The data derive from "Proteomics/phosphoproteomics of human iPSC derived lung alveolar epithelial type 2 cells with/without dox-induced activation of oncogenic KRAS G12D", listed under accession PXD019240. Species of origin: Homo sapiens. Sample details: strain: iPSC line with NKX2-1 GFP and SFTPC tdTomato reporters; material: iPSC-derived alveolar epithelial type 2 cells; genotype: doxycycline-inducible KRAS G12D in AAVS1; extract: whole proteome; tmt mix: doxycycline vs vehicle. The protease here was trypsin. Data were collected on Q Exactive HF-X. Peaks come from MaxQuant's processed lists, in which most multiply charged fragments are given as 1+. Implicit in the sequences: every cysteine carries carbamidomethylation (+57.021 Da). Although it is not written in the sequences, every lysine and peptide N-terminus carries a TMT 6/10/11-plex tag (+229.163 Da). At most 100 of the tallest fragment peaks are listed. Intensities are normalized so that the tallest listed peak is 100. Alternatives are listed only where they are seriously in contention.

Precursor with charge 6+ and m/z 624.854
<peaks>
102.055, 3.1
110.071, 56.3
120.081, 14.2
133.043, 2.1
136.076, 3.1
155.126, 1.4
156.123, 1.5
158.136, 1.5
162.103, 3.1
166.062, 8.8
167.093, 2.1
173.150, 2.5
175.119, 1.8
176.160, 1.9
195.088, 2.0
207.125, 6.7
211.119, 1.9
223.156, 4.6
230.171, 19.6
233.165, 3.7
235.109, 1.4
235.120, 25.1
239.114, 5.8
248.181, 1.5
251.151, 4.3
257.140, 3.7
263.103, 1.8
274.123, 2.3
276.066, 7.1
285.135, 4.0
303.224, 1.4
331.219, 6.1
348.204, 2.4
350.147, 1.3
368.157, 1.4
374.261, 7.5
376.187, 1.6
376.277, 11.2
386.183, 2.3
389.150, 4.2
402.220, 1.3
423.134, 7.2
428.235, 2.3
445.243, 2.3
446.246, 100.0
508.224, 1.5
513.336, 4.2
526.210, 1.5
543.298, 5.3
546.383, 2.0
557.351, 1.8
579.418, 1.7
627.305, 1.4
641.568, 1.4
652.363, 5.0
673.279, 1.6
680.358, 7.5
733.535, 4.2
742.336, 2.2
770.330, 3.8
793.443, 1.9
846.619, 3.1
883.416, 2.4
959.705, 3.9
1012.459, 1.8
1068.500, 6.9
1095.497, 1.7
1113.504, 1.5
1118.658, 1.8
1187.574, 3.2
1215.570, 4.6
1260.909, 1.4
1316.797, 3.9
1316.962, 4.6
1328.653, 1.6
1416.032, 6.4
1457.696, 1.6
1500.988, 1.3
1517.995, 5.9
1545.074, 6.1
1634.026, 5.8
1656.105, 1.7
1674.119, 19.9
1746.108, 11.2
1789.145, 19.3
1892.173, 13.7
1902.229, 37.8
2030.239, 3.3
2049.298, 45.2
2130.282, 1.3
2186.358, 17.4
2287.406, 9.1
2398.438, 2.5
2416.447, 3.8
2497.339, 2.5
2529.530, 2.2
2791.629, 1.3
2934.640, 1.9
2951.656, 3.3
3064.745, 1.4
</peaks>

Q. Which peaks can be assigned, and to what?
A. {"y1 +K": 376.277, "y2 +K": 733.535, "y3 +I": 846.619, "y4 +L": 959.705, "y5 +K": 1316.962, "y6 +V": 1416.032, "y7 +E": 1545.074, "y8 +E": 1674.119, "y9 +D": 1789.145, "y10 +L": 1902.229, "y11 +F": 2049.298, "y12 +H": 2186.358, "y13 +T": 2287.406, "y14 +E": 2416.447, "y15 +L": 2529.530, "y17 +DF": 2791.629, "y18 +C": 2951.656, "y19 +L": 3064.745, "b1 +T": 331.219, "b2 +D": 446.246, "b3 +P": 543.298, "b4 +H": 680.358, "b5 +L": 793.443, "b7 +CD": 1068.500, "b8 +F": 1215.570, "b9 +L": 1328.653, "b10 +E": 1457.696, "y8-H2O": 1656.105, "y14-H2O": 2398.438, "y18-NH3": 2934.640, "b2-H2O": 428.235, "a1": 303.224, "a4": 652.363, "a8": 1187.574, "int(PH-CO)": 207.125, "int(TH-CO)": 211.119, "int(HL-CO)": 223.156, "int(DF-CO)": 235.109, "int(PH)": 235.120, "int(TH)": 239.114, "int(HL)": 251.151, "int(HF-CO)": 257.140, "int(DF)": 263.103, "int(LC)": 274.123, "int(CD)": 276.066, "int(HF)": 285.135, "int(PHL)": 348.204, "int(DPH)": 350.147, "int(ETH)": 368.157, "int(DFL)": 376.187, "int(THF)": 386.183, "int(LCD)": 389.150, "int(CDF)": 423.134, "int(HLCD)": 526.210, "int(PHLCDF)": 770.330, "imm(E)": 102.055, "imm(H)": 110.071, "imm(F)": 120.081, "imm(C(cam))": 133.043, "tag ion": 230.171}

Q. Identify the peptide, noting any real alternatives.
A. TDPHLCDFLETHFLDEEVKLIKK
Conf.: 99%
Also possible: none close

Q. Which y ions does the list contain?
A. y1, y2, y3, y4, y5, y6, y7, y8, y9, y10, y11, y12, y13, y14, y15, y17, y18 and y19.

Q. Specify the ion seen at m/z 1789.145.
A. The signal at m/z 1789.145 is annotated y9: the last 9 residues (DEEVKLIKK), charge 1+.